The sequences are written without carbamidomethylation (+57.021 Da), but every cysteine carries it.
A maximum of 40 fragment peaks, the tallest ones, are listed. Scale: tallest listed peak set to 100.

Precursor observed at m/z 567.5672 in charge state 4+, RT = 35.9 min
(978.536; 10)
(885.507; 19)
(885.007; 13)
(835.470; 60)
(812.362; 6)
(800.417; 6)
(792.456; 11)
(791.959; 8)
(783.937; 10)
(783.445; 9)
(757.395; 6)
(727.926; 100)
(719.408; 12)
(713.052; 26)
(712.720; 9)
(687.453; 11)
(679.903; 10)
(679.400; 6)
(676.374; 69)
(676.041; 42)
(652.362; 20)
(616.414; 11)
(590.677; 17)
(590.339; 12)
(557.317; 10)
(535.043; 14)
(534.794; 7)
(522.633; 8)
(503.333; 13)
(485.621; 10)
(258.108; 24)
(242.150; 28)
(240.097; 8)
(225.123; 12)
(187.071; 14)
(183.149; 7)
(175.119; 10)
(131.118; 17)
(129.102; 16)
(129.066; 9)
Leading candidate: IQAGEVSQPSKEQLEKLARR [0.90]
Mods: none | Theoretical neutral mass: 2266.2393 Da | Mass error: +0.2 ppm | Explained intensity: 75% | Residues whose order the peaks leave open: I1-Q2, G4-E5, S10-R19
Explained peaks:
175.12	y1 +R
679.40	y11^2+
727.93	y12^2+ +P
485.62	y12^3+
791.96	y13^2+ +Q
835.47	y14^2+ +S
557.32	y14^3+
885.01	y15^2+ +V
590.34	y15^3+
652.36	y17^3+ +GE
676.04	y18^3+ +A
242.15	b2 +IQ
719.41	y12-NH3^2+
783.45	y13-NH3^2+
225.12	b2-NH3
129.07	internal AG
187.07	internal GE
240.10	internal EQ-H2O
258.11	internal EQ
590.68	y15^3+ iso1
676.37	y18^3+ iso1
679.90	y11^2+ iso1
792.46	y13^2+ iso1
885.51	y15^2+ iso1

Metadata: The sample is from Homo sapiens. Digested with trypsin. Fragmentation method: HCD.